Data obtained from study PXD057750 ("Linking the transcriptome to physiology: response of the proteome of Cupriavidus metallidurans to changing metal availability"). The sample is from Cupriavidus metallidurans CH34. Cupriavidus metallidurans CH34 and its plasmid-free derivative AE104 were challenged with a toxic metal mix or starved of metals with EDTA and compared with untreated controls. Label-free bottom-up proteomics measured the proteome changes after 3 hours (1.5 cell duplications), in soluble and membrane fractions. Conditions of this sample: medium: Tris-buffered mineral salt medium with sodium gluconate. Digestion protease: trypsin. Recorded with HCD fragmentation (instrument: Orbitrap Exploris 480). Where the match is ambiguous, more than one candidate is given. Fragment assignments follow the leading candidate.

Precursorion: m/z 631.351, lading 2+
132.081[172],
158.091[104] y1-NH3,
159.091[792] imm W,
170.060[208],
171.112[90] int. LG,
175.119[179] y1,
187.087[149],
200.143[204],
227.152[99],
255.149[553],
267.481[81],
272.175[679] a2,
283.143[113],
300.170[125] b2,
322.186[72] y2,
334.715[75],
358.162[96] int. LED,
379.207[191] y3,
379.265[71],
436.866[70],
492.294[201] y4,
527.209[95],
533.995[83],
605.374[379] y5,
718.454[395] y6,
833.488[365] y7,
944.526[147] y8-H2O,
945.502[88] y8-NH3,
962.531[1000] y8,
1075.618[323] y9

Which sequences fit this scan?
1) WLEDLLLGFR (99%)

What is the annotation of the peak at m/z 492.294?
Assignment for m/z 492.294: y4, i.e. the last 4 residues (LGFR), charge 1+.

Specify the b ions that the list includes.
b2.